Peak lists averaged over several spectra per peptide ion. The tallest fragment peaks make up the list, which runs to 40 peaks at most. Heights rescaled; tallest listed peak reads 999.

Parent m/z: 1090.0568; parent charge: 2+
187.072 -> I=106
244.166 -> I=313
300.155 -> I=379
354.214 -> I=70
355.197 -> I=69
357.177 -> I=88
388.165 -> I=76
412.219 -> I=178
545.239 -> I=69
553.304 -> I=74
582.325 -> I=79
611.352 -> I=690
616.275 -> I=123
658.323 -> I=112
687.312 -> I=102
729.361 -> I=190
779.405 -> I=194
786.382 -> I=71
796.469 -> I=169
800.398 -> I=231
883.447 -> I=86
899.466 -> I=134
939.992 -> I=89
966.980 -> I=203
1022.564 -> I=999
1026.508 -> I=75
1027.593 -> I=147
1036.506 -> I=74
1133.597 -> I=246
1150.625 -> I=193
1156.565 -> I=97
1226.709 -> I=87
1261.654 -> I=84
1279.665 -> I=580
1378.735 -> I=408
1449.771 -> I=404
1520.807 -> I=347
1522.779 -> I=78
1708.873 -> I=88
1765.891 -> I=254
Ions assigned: 244.166 = y2+, 611.352 = y6+, 187.072 = b2+, 300.155 = b3+, 658.323 = b7+, 729.361 = b8+, 800.398 = b9+, 899.466 = b10+, 1156.565 = b12+, 354.214 = y3-H2O+, 355.197 = y3-NH3+, 1133.597 = y10-H2O+, 357.177 = int. VEQ
Peptide call: GEILGGMAAVEQPEK[Carboxymethyl]PAAQPK
Assignment confidence: fairly high
Modifications: carboxymethylation on K15
Calculated mass: 2178.0991 Da
Explained intensity: 34%
Backbone bonds with an ion: 9 of 20
Taxon: Escherichia coli

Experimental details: Sample from Escherichia coli. How were the ions fragmented? By HCD.